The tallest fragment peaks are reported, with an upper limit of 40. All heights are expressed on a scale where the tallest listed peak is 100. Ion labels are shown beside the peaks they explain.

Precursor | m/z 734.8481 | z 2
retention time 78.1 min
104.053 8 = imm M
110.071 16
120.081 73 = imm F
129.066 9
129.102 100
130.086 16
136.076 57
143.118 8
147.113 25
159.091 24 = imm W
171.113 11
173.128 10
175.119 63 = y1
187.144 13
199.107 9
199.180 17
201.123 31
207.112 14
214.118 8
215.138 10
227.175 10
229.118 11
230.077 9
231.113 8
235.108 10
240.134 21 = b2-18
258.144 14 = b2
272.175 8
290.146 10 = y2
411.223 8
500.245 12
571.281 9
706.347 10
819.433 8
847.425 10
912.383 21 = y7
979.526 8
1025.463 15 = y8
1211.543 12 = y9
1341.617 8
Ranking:
1) KEWLTNFMEDR, probability 0.99
Formula: C65H97N17O20S
Precursor error: -0.0 ppm
Backbone bonds with an ion: 5 of 10
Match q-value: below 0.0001
Neutral mass: 1467.682 Da
Order not fixed by the main ion series: K1-E2, T5-E9

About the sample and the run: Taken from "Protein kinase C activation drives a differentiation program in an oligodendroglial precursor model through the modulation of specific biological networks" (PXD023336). Sample species: Homo sapiens. Recorded for this sample: strain: MO3.13 oligodendroglial cell line; material: cells; treatment: untreated control; medium: DMEM high glucose with 10% FBS. The proteins were cleaved with trypsin. Which instrument and fragmentation? Q Exactive and HCD.